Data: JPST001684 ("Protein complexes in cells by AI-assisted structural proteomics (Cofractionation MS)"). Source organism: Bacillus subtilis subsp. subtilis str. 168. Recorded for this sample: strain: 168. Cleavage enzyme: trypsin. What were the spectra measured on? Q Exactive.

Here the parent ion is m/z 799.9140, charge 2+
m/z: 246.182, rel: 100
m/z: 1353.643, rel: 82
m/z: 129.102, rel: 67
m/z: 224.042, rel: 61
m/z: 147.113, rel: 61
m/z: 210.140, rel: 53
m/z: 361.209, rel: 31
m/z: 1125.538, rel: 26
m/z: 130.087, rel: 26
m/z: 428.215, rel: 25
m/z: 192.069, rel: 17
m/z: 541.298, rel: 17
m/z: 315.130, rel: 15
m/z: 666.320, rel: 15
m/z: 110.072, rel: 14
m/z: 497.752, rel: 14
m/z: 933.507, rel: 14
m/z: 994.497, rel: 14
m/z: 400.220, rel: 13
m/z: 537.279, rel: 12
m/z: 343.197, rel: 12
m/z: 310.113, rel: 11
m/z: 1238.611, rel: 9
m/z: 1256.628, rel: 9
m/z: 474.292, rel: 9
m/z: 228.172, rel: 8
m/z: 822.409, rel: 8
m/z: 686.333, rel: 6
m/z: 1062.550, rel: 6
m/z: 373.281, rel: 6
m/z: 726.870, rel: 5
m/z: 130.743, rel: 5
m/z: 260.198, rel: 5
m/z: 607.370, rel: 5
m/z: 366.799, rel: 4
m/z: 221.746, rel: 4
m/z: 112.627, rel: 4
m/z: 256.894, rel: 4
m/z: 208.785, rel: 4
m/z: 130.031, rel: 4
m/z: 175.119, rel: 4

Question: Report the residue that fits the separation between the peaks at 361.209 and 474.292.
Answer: Subtraction gives 113.083, which matches the residue mass of leucine or isoleucine (L/I) (113.084).

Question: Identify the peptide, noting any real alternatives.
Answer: KVDGHEGVTAMIDVK
How sure: 0.99
Other candidates: -

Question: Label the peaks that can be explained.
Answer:
| m/z | ion |
|---|---|
| 147.113 | y1 |
| 246.182 | y2 |
| 361.209 | y3 |
| 474.292 | y4 |
| 933.507 | y9 |
| 1062.550 | y10 |
| 1256.628 | y12 |
| 686.333 | y13²⁺ |
| 228.172 | b2 |
| 343.197 | b3 |
| 400.220 | b4 |
| 537.279 | b5 |
| 666.320 | b6 |
| 822.409 | b8 |
| 994.497 | b10 |
| 497.752 | b10²⁺ |
| 1125.538 | b11 |
| 1238.611 | b12 |
| 1353.643 | b13 |
| 129.102 | y1-H2O |
| 130.087 | y1-NH3 |
| 310.113 | internal-DGH |
| 110.072 | Imm-H |

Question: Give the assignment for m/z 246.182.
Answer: The m/z 246.182 peak is y2, meaning the last 2 residues (VK), charge 1+.

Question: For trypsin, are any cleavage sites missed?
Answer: 1: after K1.